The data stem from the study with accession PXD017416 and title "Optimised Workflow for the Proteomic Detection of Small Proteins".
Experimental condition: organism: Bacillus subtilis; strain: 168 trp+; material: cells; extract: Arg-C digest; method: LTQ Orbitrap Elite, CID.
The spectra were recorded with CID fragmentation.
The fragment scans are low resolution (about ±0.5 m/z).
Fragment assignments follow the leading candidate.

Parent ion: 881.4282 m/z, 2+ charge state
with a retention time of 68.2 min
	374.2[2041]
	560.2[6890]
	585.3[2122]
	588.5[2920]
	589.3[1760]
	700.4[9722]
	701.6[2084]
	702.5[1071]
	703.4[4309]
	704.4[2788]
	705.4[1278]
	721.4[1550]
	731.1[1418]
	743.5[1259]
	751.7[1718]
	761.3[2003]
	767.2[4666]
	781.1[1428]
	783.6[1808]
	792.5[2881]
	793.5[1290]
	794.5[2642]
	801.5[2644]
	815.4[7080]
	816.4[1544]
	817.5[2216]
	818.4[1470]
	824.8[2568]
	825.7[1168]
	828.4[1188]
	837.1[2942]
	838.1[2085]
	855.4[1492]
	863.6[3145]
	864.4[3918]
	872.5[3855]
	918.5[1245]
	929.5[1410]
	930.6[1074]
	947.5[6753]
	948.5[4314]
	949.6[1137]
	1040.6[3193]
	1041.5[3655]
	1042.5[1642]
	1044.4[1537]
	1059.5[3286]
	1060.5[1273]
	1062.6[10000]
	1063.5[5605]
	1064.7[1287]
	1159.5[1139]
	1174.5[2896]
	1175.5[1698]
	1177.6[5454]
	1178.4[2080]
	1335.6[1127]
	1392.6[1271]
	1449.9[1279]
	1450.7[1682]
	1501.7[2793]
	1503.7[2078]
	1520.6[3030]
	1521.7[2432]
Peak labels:
m/z 374.2: y4
m/z 585.3: b7
m/z 588.5: y6
m/z 700.4: b8
m/z 701.6: b8 iso1
m/z 703.4: y7
m/z 801.5: y8-17
m/z 815.4: b9
m/z 816.4: b9 iso1
m/z 824.8: y17^2
m/z 872.5: prec-18^2
m/z 929.5: y9-18
m/z 930.6: y9-18 iso1
m/z 947.5: y9
m/z 948.5: y9 iso1
m/z 1041.5: b11-18
m/z 1059.5: b11
m/z 1060.5: b11 iso1
m/z 1062.6: y10
m/z 1063.5: y10 iso1
m/z 1159.5: y11-18
m/z 1174.5: b12
m/z 1175.5: b12 iso1
m/z 1177.6: y11
m/z 1178.4: y11 iso1
m/z 1335.6: y13
m/z 1392.6: y14
m/z 1501.7: b15
m/z 1503.7: y16-17
m/z 1520.6: y16
m/z 1521.7: y16 iso1
Peptide matches: {"IKAGGGTN[+0.9840]N[+0.9840]EDDLTLGGK": "secure"}
Elemental formula: C72H120N20O31
Explained intensity: 60%
Bonds covered: 11 of 17
Observed mass: 1760.842 Da
Stretches of unproven order: A3-G4, G6-T7, E10-D11, L13-T14, G16-K18